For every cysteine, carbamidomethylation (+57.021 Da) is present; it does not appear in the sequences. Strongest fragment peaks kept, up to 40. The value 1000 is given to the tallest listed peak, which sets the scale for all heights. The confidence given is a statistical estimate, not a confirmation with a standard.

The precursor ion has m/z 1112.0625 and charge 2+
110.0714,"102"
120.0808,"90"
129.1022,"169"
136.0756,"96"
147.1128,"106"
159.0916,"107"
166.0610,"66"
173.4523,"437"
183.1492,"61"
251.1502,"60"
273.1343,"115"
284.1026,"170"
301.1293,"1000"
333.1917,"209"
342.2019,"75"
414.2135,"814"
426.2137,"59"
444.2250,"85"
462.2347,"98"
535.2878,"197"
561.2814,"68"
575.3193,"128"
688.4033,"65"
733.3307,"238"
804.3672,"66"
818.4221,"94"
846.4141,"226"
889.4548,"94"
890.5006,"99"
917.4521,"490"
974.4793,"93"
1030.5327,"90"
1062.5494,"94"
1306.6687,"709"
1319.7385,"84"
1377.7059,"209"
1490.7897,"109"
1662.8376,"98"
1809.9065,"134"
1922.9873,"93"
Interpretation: YHIFGDLAPFGDTTLLEWK (almost certain)
Explained intensity: 82%
Protein match: Glycosyltransferase (SMUL_2555, A0AA86E3G5)
Location: 15-33
Taxon: Sulfurospirillum multivorans
Fragment assignments: 110.0714 = imm. H, 120.0808 = imm. F, 129.1022 = y1-H2O, 136.0756 = imm. Y, 147.1128 = y1, 159.0916 = imm. W, 251.1502 = internal HI, 273.1343 = a2, 301.1293 = b2, 333.1917 = y2, 414.2135 = b3, 444.2250 = y3-H2O, 462.2347 = y3, 561.2814 = b4, 575.3193 = y4, 688.4033 = y5, 733.3307 = b6, 818.4221 = a7, 846.4141 = b7, 889.4548 = a8, 890.5006 = y7, 917.4521 = b8, 1030.5327 = y18^2+, 1062.5494 = y9, 1306.6687 = y11, 1377.7059 = y12, 1490.7897 = y13, 1662.8376 = y15, 1809.9065 = y16, 1922.9873 = y17

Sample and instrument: The study's record names Sulfurospirillum multivorans and Sulfurospirillum cavolei NBRC 109482. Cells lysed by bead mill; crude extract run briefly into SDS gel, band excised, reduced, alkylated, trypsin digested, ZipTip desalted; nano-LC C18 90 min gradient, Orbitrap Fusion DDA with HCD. Conditions of this sample: material: cells; extract: crude extract, short SDS gel cleanup. Enzyme used for proteolysis: trypsin. Instrument: Orbitrap Fusion (fragmentation by HCD).